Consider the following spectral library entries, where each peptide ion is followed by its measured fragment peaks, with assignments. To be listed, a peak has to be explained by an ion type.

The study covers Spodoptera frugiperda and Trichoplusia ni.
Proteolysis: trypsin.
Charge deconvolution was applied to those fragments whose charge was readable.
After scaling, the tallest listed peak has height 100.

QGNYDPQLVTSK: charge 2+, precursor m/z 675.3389
BEGIN PEAKS
m=772.46 i=100.00 y7
m=136.08 i=38.43 immonium Y
m=335.19 i=34.50 y3
m=560.21 i=28.78 b5-H2O
m=226.12 i=14.29 int. PQ
m=666.33 i=13.62 prec-H2O++
m=283.10 i=10.42 b3-NH3
m=234.15 i=9.74 y2
m=898.41 i=9.45 b8-H2O
m=339.21 i=8.97 int. PQL
m=434.26 i=8.26 y4
m=186.09 i=6.52 b2
END PEAKS
Probability correct: 99%

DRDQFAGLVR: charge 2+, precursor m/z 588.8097
BEGIN PEAKS
m=1176.61 i=100.00 prec
m=1061.59 i=14.67 y9
m=903.43 i=4.01 b8
m=905.49 i=3.71 y8
m=175.12 i=3.53 y1
m=1002.50 i=2.61 b9
m=974.50 i=2.60 a9
m=790.34 i=2.11 b7
m=662.40 i=2.10 y6
m=790.46 i=1.99 y7
m=515.33 i=1.84 y5
m=387.16 i=1.79 b3
m=1044.56 i=1.47 y9-NH3
m=875.44 i=1.45 a8
m=255.11 i=1.36 b2-NH3
m=444.29 i=1.19 y4
m=579.81 i=1.14 prec-H2O++
END PEAKS
Probability correct: 99%

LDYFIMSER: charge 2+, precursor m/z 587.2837
BEGIN PEAKS
m=635.32 i=100.00 y5
m=782.39 i=85.40 y6
m=945.45 i=79.74 y7
m=136.08 i=65.97 immonium Y
m=522.23 i=63.18 y4
m=1060.48 i=54.25 y8
m=229.12 i=24.93 b2
m=392.18 i=22.52 b3
m=201.12 i=20.51 a2
m=283.14 i=17.88 int. YF-CO
m=391.19 i=14.40 y3
m=311.14 i=12.00 int. YF
m=175.12 i=11.77 y1
m=120.08 i=9.41 immonium F
m=539.25 i=5.94 b4
m=511.26 i=5.77 a4
m=426.17 i=4.93 int. DYF
m=374.17 i=4.88 b3-H2O
m=279.10 i=4.51 int. DY
m=505.21 i=3.99 y4-NH3
m=424.22 i=3.15 int. YFI
m=251.10 i=2.72 int. DY-CO
m=261.16 i=2.42 int. FI
m=304.16 i=2.19 y2
m=233.16 i=1.63 int. FI-CO
m=928.42 i=1.43 y7-NH3
m=765.36 i=1.29 b6-H2O
m=618.29 i=1.07 y5-NH3
END PEAKS
Probability correct: 99%

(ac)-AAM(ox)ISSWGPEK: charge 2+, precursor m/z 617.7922
BEGIN PEAKS
m=790.37 i=100.00 y7
m=903.46 i=73.58 y8
m=332.13 i=48.56 b3
m=430.23 i=37.04 y4
m=185.09 i=35.30 b2
m=373.21 i=21.28 y3
m=703.34 i=19.76 y6
m=219.08 i=15.45 int. AM(ox)
m=147.11 i=8.39 y1
m=129.10 i=7.82 y1-H2O
m=1050.50 i=7.59 y9
m=233.13 i=7.48 int. M(ox)I-CO
m=159.09 i=6.56 immonium W
m=986.50 i=3.74 y9-CH4SO
m=130.09 i=3.60 y1-NH3
m=332.17 i=3.56 int. AM(ox)I
m=355.20 i=3.17 y3-H2O
m=155.08 i=3.09 int. GP
m=167.08 i=3.05 b2-H2O
m=261.13 i=2.42 int. M(ox)I
m=227.10 i=2.40 int. PE
m=525.76 i=2.02 y9++
END PEAKS
Probability correct: 99%